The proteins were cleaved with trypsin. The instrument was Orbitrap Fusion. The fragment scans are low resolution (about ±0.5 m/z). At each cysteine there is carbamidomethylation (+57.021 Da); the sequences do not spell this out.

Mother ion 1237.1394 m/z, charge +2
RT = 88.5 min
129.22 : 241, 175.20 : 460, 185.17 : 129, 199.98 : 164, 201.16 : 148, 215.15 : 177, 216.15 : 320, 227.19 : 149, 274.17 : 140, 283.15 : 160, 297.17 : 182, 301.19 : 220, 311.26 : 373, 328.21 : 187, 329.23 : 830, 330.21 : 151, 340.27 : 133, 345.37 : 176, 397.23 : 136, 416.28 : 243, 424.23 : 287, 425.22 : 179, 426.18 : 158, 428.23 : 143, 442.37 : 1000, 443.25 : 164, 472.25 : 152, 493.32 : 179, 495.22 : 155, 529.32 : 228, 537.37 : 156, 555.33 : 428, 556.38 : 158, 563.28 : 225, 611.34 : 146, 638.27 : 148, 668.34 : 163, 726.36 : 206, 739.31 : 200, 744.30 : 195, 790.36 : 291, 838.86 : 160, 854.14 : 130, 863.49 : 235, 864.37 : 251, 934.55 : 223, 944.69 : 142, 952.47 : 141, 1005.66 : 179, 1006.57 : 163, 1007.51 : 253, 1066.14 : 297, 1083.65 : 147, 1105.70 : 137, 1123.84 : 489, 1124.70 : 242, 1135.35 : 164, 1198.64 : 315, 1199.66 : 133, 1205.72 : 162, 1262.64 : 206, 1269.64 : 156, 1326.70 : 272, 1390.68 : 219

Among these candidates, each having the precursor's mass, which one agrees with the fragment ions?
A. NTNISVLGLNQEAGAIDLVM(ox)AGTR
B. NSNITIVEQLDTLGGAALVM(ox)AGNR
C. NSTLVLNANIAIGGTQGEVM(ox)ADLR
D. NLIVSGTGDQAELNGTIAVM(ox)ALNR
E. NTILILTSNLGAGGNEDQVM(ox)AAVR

Choose E, NTILILTSNLGAGGNEDQVM(ox)AAVR.

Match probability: 99%
Ion assignments: 442.37 b4, 329.23 b3, 175.20 y1, 555.33 b5, 311.26 b3-H2O, 216.15 b2, 790.36 y7, 424.23 b4-H2O, 416.28 y4, 563.28 y5, 301.19 a3, 1390.68 y14, 1262.64 y12, 328.21 y3-NH3, 345.37 y3, 443.25 b4 isotope, 668.34 b6, 1205.72 y11, 556.38 b5 isotope, 537.37 b5-H2O, 1083.65 b10, 274.17 y2